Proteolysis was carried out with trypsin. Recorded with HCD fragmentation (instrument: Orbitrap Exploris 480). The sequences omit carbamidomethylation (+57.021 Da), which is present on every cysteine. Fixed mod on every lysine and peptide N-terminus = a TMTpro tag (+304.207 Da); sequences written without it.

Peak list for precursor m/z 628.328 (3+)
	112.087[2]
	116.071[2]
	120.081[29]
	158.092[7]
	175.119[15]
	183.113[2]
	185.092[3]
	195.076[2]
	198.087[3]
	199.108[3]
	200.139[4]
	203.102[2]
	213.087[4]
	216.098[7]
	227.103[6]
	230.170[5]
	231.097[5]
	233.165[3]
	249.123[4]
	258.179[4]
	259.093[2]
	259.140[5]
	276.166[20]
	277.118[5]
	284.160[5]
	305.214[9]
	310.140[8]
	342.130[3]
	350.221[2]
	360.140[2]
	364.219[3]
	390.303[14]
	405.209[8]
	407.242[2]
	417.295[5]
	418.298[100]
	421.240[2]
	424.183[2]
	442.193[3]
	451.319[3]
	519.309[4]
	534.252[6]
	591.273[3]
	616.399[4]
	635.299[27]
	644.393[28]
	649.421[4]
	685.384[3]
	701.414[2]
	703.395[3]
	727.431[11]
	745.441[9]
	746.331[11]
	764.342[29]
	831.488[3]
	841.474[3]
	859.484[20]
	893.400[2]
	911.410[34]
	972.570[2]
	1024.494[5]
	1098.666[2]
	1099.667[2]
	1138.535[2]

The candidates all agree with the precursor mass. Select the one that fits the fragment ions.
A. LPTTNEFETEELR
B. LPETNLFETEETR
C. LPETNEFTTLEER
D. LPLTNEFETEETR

The peptide is LPETNLFETEETR (B). The b and y ions that match come to 4 for A, 14 for B, 7 for C and 9 for D.

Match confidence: 99%
Peaks accounted for: 418.298 is b1, 911.410 is y7, 120.081 is Imm-F, 764.342 is y6, 644.393 is b3, 635.299 is y5, 859.484 is b5, 276.166 is y2, 175.119 is y1, 390.303 is a1, 727.431 is b4-18, 746.331 is y6-18, 305.214 is cleaved tag, 745.441 is b4, 405.209 is y3, 216.098 is int(TN), 158.092 is y1-17, 227.103 is int(PE), 534.252 is y4, 259.140 is y2-17, 231.097 is int(ET), 1024.494 is y8, 277.118 is int(FE), 616.399 is a3, 249.123 is int(FE-28), 213.087 is int(ET-18), 199.108 is int(PE-28), 841.474 is b5-18, 442.193 is int(PETN), 342.130 is int(ETE-18), 198.087 is int(TN-18), 831.488 is a5, 112.087 is Imm-R-17, 360.140 is int(ETE), 1138.535 is y9, 893.400 is y7-18, 203.102 is int(ET-28), 972.570 is b6, 259.093 is int(EE)